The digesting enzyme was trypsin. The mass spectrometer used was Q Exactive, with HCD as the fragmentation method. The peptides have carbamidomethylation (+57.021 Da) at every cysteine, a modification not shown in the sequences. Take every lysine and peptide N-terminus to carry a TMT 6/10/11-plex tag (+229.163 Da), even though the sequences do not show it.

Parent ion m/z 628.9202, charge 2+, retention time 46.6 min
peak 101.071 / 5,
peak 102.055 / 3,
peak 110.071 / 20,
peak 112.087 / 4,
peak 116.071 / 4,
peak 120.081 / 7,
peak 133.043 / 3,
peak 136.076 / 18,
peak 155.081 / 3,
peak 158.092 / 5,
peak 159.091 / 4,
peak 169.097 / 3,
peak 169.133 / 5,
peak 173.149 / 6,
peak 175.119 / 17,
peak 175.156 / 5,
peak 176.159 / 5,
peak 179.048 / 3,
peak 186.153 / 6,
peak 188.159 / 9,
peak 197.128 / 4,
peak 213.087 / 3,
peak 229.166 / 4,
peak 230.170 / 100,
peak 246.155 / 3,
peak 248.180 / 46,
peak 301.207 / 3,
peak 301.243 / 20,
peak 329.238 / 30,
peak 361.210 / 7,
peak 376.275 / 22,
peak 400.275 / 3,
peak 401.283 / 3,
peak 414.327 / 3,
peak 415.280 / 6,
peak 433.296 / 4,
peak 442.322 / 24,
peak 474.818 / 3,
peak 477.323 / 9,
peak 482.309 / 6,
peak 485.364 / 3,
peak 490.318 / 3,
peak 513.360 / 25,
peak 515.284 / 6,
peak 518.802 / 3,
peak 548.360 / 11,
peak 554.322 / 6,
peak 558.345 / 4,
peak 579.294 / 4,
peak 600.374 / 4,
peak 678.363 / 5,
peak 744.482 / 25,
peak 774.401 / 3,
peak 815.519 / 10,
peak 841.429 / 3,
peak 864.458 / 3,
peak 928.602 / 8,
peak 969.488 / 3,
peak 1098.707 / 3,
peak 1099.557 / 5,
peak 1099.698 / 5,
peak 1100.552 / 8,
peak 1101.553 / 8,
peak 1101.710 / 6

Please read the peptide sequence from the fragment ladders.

The 2+ precursor ion, m/z 628.9202, has neutral mass 1255.826 Da.

Reading the y ions from the C-terminus, with water plus a proton (19.018) as the start:
y1 376.275: +357.257 = K(+229.16)
y2 477.323: +101.048 = T
y3 548.360: +71.037 = A
y5 744.482: +196.122 = a gap (could be P + V, in either order)
y6 815.519: +71.037 = A
y7 928.602: +113.083 = L/I
Spacing between the final y ion and MH+: 328.23 = V with the terminal +229.16

b ions: N-terminus first, starting mass one proton (1.007):
b1 329.238: +328.231 = V with the terminal +229.16
b2 442.322: +113.084 = L/I
b3 513.360: +71.038 = A

Sequence with mass gaps: VLA<196.122>ATK. L stands for leucine or isoleucine, which have the same mass.

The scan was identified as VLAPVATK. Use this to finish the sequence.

Gap 196.122 -> PV (196.121)
Its calculated mass is 1255.827 Da, and the precursor gives 1255.826.

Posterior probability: 99%
Marked peaks:
230.170,whole tag
329.238,b1
744.482,y5
513.360,b3
442.322,b2
376.275,y1
301.243,a1
548.360,y3
815.519,y6
477.323,y2
928.602,y7
414.327,a2
485.364,a3